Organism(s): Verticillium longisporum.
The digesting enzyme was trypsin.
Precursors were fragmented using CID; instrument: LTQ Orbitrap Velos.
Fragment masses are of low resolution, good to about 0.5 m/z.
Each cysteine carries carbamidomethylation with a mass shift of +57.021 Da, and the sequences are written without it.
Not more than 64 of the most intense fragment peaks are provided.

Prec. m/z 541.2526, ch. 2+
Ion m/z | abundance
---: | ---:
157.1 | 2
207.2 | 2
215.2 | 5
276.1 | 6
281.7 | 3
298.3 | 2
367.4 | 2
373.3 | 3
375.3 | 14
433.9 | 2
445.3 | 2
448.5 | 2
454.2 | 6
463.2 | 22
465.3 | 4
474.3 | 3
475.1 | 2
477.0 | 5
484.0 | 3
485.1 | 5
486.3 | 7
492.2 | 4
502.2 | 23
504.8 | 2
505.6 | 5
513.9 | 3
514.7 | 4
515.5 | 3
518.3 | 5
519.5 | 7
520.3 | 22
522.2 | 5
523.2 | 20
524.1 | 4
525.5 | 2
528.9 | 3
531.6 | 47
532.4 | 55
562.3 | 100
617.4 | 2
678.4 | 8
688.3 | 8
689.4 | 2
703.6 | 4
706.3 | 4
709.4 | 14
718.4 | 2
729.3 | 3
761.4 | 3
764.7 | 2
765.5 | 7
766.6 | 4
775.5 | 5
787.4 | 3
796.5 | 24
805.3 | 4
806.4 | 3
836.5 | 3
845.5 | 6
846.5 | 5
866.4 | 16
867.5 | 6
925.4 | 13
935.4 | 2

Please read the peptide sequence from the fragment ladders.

Precursor at m/z 541.2526 and 2+, hence neutral mass 1080.491 Da.

y ladder (C-terminus first), start = water + proton (19.018):
y(n) 465.3: +446.3 = an open gap
y(n) 562.3: +97.0 = P
y(n) 709.4: +147.1 = F
y(n) 796.5: +87.1 = S
y(n) 925.4: +128.9 = E
From: last y ion; to: whole peptide (MH+); difference: 156.1 = a gap that fits R, or G + V (order open)

b series, N-terminal residue first, counted from a proton (1.007):
b(n) 157.1: +156.1 = a gap that fits R, or G + V (order open)
b(n) 373.3: +216.2 = a gap that fits D + T, or E + S (order open)
b(n) 520.3: +147.0 = F
b(n) 617.4: +97.1 = P
b(n) 775.5: +158.1 = a gap that fits A + S, or G + T (order open)
b(n) 935.4: +159.9 = C(+57.02)
Whole peptide (MH+, less water) minus the last b ion: 128.1 = K/Q

Together the steps give <gap 156.1>ESFP<gap 158.1>C(K/Q), with each open stretch written as its mass.

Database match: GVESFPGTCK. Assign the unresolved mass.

- GV: calculated 156.090, observed 156.1
- GT: calculated 158.069, observed 158.1
Total: 1080.491 Da calculated, 1080.491 Da from the precursor.

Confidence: confident
Annotated peaks: [(562.3, "y5"), (532.4, "precursor-18^2"), (796.5, "y7"), (502.2, "b5-18"), (520.3, "b5"), (463.2, "y8^2"), (709.4, "y6"), (925.4, "y8"), (775.5, "b8"), (465.3, "y4"), (373.3, "b4"), (935.4, "b9"), (157.1, "b2"), (617.4, "b6")]